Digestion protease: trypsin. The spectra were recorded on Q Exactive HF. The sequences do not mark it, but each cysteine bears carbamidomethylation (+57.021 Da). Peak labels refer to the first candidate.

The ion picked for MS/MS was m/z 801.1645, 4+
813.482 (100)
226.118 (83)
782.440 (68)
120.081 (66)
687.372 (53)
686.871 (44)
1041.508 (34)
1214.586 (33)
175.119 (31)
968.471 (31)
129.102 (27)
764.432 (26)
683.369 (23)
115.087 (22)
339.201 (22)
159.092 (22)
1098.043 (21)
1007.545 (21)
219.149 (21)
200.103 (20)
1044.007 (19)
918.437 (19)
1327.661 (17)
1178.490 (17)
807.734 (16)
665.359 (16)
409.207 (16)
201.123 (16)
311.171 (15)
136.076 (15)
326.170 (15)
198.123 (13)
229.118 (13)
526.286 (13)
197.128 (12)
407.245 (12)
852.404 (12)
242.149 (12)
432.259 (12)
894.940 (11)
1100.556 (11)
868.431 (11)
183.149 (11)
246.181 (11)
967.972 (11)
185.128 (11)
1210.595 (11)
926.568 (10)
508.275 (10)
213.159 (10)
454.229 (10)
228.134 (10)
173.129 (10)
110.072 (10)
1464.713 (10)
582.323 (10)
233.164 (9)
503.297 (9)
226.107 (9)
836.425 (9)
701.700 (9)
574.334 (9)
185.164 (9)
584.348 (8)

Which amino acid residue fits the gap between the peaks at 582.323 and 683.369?
The step is 101.046; threonine (T) has residue mass 101.048 and matches it.

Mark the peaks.
246.181	y2
432.259	y3
503.297	y4
574.334	y5
836.425	y7
1214.586	y11
1327.661	y12
1464.713	y13
918.437	y16²⁺
967.972	y17²⁺
1041.508	y18²⁺
1098.043	y19²⁺
1210.595	y21²⁺
582.323	b6
683.369	b7
782.440	b8
1007.545	b10
129.102	y1-H2O
852.404	y15-NH3²⁺
120.081	b3-H2O²⁺
665.359	b7-H2O
764.432	b8-H2O
228.134	IGG internal
326.170	PVE internal
339.201	PQI internal
526.286	PVETV internal
110.072	imm(H)
136.076	imm(Y)
159.092	imm(W)

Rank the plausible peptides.
1. AGKPVETVPQIFVDQQHIGGYTDFAAWVK (confidence 0.99)